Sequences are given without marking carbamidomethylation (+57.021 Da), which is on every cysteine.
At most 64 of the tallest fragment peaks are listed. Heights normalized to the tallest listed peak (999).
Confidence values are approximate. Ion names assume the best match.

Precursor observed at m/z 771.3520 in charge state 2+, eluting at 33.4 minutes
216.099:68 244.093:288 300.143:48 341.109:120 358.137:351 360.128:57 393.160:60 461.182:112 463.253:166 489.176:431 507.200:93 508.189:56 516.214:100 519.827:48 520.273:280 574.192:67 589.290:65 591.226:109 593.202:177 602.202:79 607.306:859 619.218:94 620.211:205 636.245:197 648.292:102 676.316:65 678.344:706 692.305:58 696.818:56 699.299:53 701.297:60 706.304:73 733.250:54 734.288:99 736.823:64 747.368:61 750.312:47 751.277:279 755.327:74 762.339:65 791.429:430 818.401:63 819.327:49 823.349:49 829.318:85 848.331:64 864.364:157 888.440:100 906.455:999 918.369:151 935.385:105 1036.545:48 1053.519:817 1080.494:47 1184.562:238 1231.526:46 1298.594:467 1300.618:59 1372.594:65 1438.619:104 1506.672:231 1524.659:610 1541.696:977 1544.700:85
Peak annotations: 463.253 is y4 | 520.273 is y5 | 607.306 is y6 | 678.344 is y7 | 791.429 is y8 | 906.455 is y9 | 1053.519 is y10 | 1184.562 is y11 | 1298.594 is y12 | 244.093 is b2 | 358.137 is b3 | 489.176 is b4 | 636.245 is b5 | 751.277 is b6 | 864.364 is b7 | 935.385 is b8 | 589.290 is y6-H2O | 888.440 is y9-H2O | 341.109 is b3-NH3 | 619.218 is b5-NH3 | 918.369 is b8-NH3 | 216.099 is a2 | 461.182 is a4 | 762.339 is parent-H2O++ | 1541.696 is parent | 393.160 is int. NMF | 508.189 is int. NMFD
Sequence: NENMFDLASGSQTK (confidence 99%)
PTMs: none
Formula: C63H100N18O25S
Calculated monoisotopic mass: 1540.6828 Da
Mass error: +4.3 ppm
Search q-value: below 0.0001
Precursor neutral mass: 1540.689 Da

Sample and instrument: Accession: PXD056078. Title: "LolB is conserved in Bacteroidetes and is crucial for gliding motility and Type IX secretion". Sample species: Flavobacterium johnsoniae. Outer membrane fractions of Flavobacterium johnsoniae wild type and lolA1 or lolB1 deletion strains grown in rich CYE medium were compared by label-free proteomics. The aim was to see which outer membrane proteins and lipoproteins, especially gliding and Type IX secretion components, depend on LolA1 and LolB1. The digesting enzyme was trypsin. Acquired on timsTOF Pro.